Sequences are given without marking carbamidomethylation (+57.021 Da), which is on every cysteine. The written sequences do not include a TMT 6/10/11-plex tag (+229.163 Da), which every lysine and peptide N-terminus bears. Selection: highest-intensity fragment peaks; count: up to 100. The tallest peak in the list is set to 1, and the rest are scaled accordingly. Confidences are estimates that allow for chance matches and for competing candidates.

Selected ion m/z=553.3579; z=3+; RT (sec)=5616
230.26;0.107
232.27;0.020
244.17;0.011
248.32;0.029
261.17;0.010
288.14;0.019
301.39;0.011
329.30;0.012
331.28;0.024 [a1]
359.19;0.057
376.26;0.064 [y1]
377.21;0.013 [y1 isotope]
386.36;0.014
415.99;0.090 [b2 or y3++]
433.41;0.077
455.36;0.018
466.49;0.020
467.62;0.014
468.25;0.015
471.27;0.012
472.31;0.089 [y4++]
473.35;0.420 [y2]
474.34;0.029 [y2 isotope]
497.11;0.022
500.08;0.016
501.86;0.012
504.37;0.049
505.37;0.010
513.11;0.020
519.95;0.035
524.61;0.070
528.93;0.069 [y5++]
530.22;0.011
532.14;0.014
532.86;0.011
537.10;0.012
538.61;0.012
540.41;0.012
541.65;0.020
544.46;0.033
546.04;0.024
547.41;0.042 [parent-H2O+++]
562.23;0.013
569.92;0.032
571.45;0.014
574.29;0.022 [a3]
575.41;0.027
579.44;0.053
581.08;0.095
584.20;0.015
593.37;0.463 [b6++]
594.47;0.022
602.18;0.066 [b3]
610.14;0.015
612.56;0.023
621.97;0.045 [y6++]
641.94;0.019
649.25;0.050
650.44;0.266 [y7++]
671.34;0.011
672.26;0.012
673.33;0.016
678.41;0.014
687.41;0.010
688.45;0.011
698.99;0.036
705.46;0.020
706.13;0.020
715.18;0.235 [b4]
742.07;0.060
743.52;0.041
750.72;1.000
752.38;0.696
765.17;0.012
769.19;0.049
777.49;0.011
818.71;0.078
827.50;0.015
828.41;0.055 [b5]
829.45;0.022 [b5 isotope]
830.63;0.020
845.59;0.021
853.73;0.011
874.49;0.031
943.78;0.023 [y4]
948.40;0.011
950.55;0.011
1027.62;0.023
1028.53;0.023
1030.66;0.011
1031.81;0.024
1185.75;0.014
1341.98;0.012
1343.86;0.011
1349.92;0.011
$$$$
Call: EGWILKPK, very high, 99%
Mods: only the fixed ones
Theoretical neutral mass: 1657.0535 Da
Mass error: -1.0 ppm
Explained intensity: 36%
Taxon: Paratrimastix pyriformis
Measured neutral mass: 1657.052 Da
Stretches of unproven order: none

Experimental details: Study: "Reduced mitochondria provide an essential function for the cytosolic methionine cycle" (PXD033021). The sample under study is from Paratrimastix pyriformis. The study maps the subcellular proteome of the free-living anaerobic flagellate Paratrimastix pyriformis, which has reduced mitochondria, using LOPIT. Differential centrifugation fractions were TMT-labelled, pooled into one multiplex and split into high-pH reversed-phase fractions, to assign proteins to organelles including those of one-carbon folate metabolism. Conditions of this sample: material: cells; tmt channels: differential centrifugation subcellular fractions (LOPIT). Digestion was done with trypsin. These are CID spectra acquired on Orbitrap Fusion. Fragment masses are of low resolution, good to about 0.5 m/z.